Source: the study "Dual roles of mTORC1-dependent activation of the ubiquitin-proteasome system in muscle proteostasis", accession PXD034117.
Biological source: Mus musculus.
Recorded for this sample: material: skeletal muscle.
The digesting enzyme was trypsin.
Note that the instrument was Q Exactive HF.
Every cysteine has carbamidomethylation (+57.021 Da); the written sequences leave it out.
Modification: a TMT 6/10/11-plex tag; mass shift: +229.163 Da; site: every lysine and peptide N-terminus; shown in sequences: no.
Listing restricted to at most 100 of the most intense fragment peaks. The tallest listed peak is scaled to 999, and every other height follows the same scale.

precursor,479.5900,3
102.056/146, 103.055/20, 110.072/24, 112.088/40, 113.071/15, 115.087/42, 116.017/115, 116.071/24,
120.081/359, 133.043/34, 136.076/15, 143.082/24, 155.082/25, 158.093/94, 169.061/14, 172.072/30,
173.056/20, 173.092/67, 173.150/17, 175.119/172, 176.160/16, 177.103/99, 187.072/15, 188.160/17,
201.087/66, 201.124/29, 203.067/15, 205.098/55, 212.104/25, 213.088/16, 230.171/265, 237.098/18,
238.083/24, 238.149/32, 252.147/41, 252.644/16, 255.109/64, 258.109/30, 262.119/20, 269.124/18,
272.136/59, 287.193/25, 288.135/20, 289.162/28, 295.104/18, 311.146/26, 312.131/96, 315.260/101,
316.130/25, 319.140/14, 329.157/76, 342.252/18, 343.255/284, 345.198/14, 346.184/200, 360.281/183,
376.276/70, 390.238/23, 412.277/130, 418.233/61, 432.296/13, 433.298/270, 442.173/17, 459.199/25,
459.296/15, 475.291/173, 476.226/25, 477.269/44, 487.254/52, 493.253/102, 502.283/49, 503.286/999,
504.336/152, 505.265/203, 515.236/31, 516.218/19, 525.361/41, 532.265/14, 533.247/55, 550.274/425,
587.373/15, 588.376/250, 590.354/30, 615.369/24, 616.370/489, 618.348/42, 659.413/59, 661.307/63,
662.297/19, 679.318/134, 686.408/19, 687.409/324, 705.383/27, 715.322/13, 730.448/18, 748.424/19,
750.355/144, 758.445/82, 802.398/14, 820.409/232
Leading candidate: LCLAAEGFGNR (confidence 99%)
PTMs: only the fixed ones
Formula: C59[13C]4H102N17[15N]O18S
Monoisotopic mass: 1435.7445 Da
Precursor error: +2.6 ppm
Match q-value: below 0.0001
Measured neutral mass: 1435.748 Da
Order not shown by the fragments: none
Annotated peaks: 102.056 = imm(E), 112.088 = imm(R-NH3), 115.087 = int. AA-CO, 120.081 = imm(F), 133.043 = imm(C(cam)), 143.082 = int. AA, 158.093 = y1-NH3, 169.061 = int. EG-H2O, 172.072 = int. GN, 173.092 = int. AE-CO, 175.119 = y1, 177.103 = int. GF-CO, 187.072 = int. EG, 201.087 = int. AE, 205.098 = int. GF, 230.171 = cleaved tag, 258.109 = int. AEG, 262.119 = int. GFG, 272.136 = y2-NH3, 289.162 = y2, 315.260 = a1, 319.140 = int. FGN, 329.157 = y3-NH3, 343.255 = b1, 346.184 = y3, 475.291 = a2, 476.226 = y4-NH3, 493.253 = y4, 503.286 = b2, 533.247 = y5-NH3, 550.274 = y5, 588.376 = a3, 616.370 = b3, 659.413 = a4, 661.307 = y6-H2O, 662.297 = y6-NH3, 679.318 = y6, 687.409 = b4, 730.448 = a5, 750.355 = y7, 758.445 = b5